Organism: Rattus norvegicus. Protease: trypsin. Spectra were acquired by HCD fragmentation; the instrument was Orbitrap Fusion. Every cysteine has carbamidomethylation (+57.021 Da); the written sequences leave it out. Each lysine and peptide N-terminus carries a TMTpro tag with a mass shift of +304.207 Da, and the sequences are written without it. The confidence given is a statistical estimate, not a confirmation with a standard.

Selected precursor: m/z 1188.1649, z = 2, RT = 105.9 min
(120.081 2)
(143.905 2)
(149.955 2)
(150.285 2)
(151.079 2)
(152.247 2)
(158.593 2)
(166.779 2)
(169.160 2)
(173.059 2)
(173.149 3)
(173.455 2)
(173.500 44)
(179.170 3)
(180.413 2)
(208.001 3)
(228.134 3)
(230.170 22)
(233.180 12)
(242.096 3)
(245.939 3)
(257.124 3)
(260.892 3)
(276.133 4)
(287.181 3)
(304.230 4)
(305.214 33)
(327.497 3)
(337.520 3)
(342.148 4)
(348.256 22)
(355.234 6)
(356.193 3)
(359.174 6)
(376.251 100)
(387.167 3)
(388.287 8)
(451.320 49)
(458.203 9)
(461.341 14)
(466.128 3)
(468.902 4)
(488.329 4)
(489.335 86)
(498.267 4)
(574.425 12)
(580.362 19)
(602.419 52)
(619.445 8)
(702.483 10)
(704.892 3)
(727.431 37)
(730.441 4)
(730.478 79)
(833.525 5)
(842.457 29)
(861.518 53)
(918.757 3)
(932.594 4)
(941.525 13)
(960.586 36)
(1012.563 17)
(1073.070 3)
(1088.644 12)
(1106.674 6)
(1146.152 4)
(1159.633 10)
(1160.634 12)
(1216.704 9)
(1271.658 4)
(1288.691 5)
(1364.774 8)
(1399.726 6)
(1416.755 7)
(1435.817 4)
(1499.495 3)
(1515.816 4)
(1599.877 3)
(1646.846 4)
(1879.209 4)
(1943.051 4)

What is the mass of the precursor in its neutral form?
2374.315 Da, i.e. (m/z − 1.00728) × 2.

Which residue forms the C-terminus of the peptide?
Lysine, written K.

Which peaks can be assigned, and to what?
- 376.251: b1
- 489.335: b2
- 730.478: b4
- 861.518: b5
- 602.419: b3
- 451.320: y1
- 727.431: y3
- 960.586: b6
- 305.214: intact tag
- 842.457: y4
- 348.256: a1
- 580.362: y2
- 1012.563: y6
- 461.341: a2
- 941.525: y5
- 1088.644: b7
- 574.425: a3
- 1160.634: y7 iso1
- 1159.633: y7
- 702.483: a4
- 1216.704: b8
- 355.234: internal LLQ
- 359.174: internal QMV
- 833.525: a5
- 276.133: internal QF
- 932.594: a6
- 228.134: internal VQ
- 257.124: internal QQ
- 356.193: internal VQQ
- 120.081: imm(F)

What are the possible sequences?
ALLQMVQQFAVDFEK
Probability: 99%

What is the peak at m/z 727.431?
m/z 727.431 = y3; the last 3 residues (FEK), charge 1+.